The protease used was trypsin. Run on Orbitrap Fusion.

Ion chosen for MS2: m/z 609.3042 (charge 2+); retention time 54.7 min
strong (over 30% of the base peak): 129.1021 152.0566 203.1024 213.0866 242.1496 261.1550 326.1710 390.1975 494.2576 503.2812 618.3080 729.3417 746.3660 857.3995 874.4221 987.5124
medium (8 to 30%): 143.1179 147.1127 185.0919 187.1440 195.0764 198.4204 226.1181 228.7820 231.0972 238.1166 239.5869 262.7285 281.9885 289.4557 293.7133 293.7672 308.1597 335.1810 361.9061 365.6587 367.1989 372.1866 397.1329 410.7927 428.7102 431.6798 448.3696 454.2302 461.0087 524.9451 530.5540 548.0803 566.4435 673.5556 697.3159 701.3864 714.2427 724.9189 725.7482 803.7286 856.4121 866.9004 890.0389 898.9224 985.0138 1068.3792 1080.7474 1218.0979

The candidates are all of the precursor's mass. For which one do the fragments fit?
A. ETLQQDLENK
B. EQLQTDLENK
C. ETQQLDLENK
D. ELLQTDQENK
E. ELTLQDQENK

Candidate A, ETLQQDLENK. b and y ions matched in the spectrum: 10 for A, 5 for B, 8 for C, 3 for D and 4 for E.

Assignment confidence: high, 99%
Fragment ions: 746.37 y6; 874.42 y7; 261.16 y2; 494.26 y8++; 857.40 y7-NH3; 987.51 y8; 390.20 y3; 618.31 y5; 242.15 LQ internal; 503.28 y4; 203.10 a2; 729.34 y6-NH3; 213.09 b2-H2O; 129.10 y1-H2O; 326.17 b3-H2O; 428.71 y7-H2O++; 231.10 b2; 856.41 y7-H2O; 372.19 y3-H2O; 697.32 b6-H2O; 454.23 b4-H2O; 147.11 y1